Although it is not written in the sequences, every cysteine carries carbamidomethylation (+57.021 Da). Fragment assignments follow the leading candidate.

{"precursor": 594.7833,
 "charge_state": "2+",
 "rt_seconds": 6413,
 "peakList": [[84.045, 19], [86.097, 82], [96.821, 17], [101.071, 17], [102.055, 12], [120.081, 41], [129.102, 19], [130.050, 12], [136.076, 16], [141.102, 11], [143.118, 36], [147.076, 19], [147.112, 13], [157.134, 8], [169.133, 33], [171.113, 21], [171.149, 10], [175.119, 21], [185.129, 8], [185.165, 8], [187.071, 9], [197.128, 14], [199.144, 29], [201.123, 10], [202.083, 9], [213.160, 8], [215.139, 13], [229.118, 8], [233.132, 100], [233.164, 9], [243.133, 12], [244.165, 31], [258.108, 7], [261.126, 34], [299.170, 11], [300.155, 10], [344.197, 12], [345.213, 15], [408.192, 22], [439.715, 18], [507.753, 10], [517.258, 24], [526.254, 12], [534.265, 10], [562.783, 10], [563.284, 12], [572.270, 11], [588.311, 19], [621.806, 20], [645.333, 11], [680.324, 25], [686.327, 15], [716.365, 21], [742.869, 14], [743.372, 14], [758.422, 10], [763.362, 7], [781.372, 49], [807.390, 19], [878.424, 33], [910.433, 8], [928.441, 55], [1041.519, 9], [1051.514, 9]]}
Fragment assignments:
a(2) 233.13
imm L/I 86.10
y(8) 928.44
y(7) 781.37
imm F 120.08
b(2) 261.13
y(2) 244.17
y(6) 680.32
y(5) 517.26
b(3) 408.19
y(1)-H2O 129.10
imm Y 136.08
y(3) 345.21
b(2)-CH4SO 197.13
y(1) 147.11
parent-CH4SO^2+i 563.28
b(3)-CH4SO 344.20
parent-CH4SO^2 562.78
y(9) 1041.52
y(8)-H2O 910.43
y(7)-H2O 763.36
Best hit: M[Oxidation]LFTYGDTPK
Confidence: 99%
Mods: oxidation on M1; Formula: C54H81N11O17S; Theoretical neutral mass: 1187.5533 Da; Precursor error: -1.0 ppm; Matched intensity: 49%; Backbone bonds with an ion: 8 of 9; Observed mass: 1187.552 Da; Order taken from the database: G6-D7

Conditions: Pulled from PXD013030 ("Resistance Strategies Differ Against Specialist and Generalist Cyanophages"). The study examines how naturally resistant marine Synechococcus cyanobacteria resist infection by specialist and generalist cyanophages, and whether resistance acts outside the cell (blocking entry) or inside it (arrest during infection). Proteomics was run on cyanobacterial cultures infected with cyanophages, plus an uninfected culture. Sample details: organism: Synechococcus; treatment: cyanophage infection. Proteolytic enzyme: trypsin. The mass spectrometer used was Q Exactive, with HCD as the fragmentation method.